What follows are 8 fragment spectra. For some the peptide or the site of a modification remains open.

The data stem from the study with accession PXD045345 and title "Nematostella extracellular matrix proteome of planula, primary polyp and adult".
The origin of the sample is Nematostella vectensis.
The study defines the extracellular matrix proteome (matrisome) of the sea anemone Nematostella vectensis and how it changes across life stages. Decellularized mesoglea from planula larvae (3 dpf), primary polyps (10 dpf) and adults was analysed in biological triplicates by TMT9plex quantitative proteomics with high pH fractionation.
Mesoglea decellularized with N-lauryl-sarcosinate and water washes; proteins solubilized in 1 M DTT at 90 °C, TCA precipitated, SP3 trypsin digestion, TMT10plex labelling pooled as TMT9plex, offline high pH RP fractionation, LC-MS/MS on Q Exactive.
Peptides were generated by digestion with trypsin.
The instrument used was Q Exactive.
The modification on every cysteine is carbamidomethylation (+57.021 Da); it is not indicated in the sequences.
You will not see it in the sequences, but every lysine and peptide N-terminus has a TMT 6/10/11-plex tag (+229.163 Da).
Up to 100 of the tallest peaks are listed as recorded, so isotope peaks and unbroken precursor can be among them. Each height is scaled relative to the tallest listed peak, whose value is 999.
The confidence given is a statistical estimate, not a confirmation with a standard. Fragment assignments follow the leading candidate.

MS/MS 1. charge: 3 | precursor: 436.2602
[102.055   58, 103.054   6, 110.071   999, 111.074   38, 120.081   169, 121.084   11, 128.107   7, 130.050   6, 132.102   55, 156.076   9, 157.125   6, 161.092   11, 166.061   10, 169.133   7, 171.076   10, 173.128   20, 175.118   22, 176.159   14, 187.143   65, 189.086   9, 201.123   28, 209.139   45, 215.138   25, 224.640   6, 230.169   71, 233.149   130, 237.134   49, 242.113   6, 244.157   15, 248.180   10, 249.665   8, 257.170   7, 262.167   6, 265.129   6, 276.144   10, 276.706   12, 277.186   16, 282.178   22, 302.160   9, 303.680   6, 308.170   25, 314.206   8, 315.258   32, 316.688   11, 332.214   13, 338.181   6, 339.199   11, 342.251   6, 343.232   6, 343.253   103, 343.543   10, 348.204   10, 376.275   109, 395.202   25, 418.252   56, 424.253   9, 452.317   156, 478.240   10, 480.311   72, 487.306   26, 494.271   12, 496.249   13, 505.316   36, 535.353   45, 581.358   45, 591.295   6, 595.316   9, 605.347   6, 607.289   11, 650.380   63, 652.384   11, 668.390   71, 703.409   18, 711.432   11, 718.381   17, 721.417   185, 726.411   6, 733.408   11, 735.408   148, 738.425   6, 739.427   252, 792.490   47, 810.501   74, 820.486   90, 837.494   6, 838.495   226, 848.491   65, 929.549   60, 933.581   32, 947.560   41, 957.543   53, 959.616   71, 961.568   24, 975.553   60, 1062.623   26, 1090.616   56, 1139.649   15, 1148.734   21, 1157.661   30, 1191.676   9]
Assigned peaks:
110.071 → immonium H
111.074 → immonium H iso1
132.102 → y1
161.092 → TS-CO internal
171.076 → TS-H2O internal
173.128 → VT-CO internal
189.086 → TS internal
201.123 → VT internal
209.139 → VH-CO internal
215.138 → y2-H2O
230.169 → intact tag
233.149 → y2
237.134 → VH internal
282.178 → b3-H2O^2
308.170 → AVH internal
314.206 → y3-H2O
315.258 → a1
332.214 → y3
338.181 → HVT internal
343.253 → b1
395.202 → SAVH internal
452.317 → a2
480.311 → b2
581.358 → b3
650.380 → b4-H2O
668.390 → b4
711.432 → a5
721.417 → b5-H2O
726.411 → y7
739.427 → b5
810.501 → a6
820.486 → b6-H2O
838.495 → b6
947.560 → a7
957.543 → b7-H2O
975.553 → b7
1157.661 → b9-H2O
Putative peptide: LHTSAVHVTI, near certain, 99%
Precursor error: -1.5 ppm
Explained intensity: 67%

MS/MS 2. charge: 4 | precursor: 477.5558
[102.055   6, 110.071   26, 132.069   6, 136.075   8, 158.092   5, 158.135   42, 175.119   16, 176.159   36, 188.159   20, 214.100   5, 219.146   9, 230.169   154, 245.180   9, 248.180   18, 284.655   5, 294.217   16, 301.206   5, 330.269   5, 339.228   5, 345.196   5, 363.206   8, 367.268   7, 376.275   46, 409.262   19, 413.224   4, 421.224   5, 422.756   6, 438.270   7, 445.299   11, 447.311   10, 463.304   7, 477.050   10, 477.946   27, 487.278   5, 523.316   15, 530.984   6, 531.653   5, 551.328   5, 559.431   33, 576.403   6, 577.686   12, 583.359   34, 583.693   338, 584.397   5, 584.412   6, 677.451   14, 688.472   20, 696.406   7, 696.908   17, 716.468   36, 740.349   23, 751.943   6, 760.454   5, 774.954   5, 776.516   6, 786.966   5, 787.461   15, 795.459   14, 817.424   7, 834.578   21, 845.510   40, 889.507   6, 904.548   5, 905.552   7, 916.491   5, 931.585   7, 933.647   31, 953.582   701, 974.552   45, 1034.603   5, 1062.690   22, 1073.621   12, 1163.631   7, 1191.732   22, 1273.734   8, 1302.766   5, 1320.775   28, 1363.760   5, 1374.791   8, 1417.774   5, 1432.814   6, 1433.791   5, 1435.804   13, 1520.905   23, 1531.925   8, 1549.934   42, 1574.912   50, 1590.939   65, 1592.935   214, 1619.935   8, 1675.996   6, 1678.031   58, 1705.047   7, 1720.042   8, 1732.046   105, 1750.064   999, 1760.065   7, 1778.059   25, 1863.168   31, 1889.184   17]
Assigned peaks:
102.055 → immonium E
230.169 → intact tag
245.180 → y2^2
294.217 → b1^2
376.275 → y1
559.431 → a1
688.472 → a2
716.468 → b2
845.510 → b3
933.647 → y4
974.552 → b4
1062.690 → y5
1191.732 → y6
1302.766 → y7-H2O
1320.775 → y7
1531.925 → b7
Putative peptide: KEEEKSLK, very likely, 90%
Precursor error: +1.6 ppm
Explained intensity: 13%

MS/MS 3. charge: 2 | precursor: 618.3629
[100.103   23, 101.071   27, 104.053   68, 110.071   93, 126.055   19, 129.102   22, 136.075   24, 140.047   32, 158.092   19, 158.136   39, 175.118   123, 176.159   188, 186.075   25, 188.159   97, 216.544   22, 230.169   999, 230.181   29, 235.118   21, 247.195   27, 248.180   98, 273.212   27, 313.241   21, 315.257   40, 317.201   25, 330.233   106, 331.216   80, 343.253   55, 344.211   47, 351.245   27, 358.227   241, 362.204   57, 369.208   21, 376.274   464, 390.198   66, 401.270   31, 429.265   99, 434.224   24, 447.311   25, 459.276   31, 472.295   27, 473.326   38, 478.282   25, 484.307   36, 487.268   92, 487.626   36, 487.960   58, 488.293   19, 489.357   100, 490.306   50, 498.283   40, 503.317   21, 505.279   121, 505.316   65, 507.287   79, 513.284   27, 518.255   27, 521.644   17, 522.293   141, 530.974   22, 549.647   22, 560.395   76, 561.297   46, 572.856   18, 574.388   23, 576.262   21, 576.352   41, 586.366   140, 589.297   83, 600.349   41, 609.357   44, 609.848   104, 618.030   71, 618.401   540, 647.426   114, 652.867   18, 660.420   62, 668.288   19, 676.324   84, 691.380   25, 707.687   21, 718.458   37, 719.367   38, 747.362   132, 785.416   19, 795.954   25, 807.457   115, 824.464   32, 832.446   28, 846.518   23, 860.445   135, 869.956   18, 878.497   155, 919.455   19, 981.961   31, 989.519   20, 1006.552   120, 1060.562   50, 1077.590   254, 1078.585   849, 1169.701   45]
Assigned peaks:
101.071 → immonium Q
230.169 → intact tag
330.233 → a1
358.227 → b1
376.274 → y1
401.270 → a2
429.265 → b2
489.357 → y2
560.395 → y3
561.297 → a3
589.297 → b3
609.357 → p-H2O^2
609.848 → p-NH3^2
647.426 → y4
676.324 → b4
719.367 → a5
747.362 → b5
807.457 → y5
832.446 → a6
860.445 → b6
878.497 → y6
Putative peptide: QACSALK, likely, 70%; alternatively CQASAIK, long shot, 5%

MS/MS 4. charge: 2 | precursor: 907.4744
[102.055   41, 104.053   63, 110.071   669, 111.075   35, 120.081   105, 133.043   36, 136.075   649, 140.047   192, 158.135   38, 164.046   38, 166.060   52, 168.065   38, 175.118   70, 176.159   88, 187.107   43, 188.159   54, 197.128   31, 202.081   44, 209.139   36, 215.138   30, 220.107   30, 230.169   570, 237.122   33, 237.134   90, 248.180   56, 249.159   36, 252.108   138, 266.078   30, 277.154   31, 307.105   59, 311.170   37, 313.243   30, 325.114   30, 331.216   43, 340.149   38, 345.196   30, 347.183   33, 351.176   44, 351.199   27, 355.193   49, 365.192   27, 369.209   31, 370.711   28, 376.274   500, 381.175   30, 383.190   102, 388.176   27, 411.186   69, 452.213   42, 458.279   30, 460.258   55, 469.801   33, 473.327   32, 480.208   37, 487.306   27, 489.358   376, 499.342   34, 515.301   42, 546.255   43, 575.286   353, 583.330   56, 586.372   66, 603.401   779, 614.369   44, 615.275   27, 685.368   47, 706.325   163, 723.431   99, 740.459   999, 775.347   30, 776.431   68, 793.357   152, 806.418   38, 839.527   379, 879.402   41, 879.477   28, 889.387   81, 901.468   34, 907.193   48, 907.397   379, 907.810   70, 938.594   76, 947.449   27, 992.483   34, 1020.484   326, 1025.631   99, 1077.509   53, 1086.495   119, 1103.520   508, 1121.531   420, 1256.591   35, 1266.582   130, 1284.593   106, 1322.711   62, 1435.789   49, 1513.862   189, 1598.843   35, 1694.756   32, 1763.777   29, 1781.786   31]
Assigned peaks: -
Putative peptide: unknown

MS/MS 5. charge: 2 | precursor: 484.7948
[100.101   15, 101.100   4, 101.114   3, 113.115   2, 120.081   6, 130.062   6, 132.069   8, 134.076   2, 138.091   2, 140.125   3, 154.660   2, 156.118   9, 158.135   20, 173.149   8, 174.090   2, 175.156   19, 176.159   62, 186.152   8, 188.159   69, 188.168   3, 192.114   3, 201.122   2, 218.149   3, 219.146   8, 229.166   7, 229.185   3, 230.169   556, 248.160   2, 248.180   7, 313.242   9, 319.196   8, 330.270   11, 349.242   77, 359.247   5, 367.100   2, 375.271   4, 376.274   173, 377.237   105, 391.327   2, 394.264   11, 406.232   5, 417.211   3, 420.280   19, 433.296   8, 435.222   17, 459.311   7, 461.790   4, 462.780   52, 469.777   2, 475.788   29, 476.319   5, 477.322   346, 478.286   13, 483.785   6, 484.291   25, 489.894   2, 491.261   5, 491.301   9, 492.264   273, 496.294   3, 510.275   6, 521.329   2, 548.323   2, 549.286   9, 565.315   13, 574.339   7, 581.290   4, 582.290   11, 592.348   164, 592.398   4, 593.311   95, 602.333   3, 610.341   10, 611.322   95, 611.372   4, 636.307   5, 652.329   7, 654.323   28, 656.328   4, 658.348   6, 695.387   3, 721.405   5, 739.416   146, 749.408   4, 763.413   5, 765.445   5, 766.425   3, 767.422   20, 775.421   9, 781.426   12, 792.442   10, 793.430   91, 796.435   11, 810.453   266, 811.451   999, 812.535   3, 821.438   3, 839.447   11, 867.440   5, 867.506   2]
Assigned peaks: -
Putative peptide: unidentified

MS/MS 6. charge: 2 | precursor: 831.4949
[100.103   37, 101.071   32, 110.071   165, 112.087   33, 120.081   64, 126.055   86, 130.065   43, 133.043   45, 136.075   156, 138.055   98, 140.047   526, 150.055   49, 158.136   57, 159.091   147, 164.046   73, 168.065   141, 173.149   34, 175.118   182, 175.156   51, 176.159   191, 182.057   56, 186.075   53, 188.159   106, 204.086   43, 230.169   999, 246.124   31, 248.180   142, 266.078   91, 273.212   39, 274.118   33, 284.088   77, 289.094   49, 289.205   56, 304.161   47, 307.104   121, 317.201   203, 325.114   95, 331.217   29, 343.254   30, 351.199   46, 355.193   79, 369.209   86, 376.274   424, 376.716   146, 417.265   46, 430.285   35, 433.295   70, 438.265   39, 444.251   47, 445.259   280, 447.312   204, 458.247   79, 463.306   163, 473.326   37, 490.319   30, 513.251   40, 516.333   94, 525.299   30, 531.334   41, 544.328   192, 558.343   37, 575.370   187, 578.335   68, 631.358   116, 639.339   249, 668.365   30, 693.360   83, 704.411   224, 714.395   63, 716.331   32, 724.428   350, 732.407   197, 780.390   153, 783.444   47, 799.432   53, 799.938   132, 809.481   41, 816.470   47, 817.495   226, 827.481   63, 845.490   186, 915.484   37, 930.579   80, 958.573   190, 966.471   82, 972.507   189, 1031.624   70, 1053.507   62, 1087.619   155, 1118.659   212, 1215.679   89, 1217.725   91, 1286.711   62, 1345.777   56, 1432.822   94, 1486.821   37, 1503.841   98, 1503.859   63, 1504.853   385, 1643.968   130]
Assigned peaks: -
Putative peptide: none found

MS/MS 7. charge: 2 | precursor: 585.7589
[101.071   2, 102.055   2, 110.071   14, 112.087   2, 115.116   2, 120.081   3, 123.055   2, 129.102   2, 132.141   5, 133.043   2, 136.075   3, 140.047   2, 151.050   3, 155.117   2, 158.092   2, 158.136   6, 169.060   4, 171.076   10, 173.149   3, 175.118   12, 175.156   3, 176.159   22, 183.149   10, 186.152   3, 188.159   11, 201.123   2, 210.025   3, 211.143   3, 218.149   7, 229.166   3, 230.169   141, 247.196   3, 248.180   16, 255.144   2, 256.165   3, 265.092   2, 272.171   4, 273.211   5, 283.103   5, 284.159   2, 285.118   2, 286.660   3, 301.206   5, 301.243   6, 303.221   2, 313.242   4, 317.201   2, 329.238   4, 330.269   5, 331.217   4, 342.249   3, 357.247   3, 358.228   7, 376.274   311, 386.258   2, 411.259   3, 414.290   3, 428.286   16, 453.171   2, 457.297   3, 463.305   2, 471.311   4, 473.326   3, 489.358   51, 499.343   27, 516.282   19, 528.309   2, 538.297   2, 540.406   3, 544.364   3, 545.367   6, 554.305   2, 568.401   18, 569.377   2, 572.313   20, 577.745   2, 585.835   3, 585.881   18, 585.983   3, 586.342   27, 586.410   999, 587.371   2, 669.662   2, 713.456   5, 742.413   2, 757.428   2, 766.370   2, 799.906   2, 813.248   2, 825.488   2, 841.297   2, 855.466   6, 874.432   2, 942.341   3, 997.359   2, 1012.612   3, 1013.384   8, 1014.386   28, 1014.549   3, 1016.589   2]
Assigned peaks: -
Putative peptide: no confident match

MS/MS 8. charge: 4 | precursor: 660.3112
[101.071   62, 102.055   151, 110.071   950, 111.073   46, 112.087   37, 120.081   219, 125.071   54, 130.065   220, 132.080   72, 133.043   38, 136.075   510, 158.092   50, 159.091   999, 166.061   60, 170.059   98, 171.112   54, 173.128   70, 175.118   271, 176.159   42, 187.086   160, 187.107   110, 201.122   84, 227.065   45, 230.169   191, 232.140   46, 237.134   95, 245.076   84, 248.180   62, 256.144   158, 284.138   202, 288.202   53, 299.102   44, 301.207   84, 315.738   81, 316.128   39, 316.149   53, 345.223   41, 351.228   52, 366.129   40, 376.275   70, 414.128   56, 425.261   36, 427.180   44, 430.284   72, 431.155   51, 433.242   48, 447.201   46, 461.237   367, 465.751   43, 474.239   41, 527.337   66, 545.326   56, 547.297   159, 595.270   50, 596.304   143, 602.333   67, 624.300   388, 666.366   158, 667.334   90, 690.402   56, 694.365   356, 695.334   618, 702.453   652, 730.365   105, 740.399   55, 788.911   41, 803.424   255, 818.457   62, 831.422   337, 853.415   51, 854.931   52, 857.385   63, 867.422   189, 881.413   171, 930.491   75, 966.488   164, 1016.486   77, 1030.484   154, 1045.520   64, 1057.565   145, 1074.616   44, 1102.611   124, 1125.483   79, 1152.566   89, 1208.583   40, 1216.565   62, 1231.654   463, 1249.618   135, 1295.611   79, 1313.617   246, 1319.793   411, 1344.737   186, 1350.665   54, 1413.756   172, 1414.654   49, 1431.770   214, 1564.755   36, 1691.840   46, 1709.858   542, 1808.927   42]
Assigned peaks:
102.055 → immonium E
110.071 → immonium H
111.073 → immonium H iso1
112.087 → immonium R-NH3
133.043 → immonium C(cam)
136.075 → immonium Y
158.092 → y1-NH3
159.091 → immonium W
175.118 → y1
230.169 → intact tag
288.202 → y2
301.207 → b1
316.149 → DVT internal
425.261 → y3
431.155 → WED internal
433.242 → a2
447.201 → PWY internal
461.237 → b2
596.304 → a3
624.300 → b3
666.366 → y6-CH4SO
695.334 → b4
730.365 → y6
803.424 → y7-CH4SO
853.415 → a5
867.422 → y7
881.413 → b5
966.488 → y8-CH4SO
1030.484 → y8
1125.483 → b7
1152.566 → y9-CH4SO
1216.565 → y9
1249.618 → y10-CH4SO
1295.611 → y10-H2O
1313.617 → y10
1350.665 → y11-CH4SO
1414.654 → y11
1564.755 → y13-CH4SO
Putative peptide: ACYAWEDVTPWYHGM(+15.99)THIR, near certain, 99%
Precursor error: +2.3 ppm
Explained intensity: 49%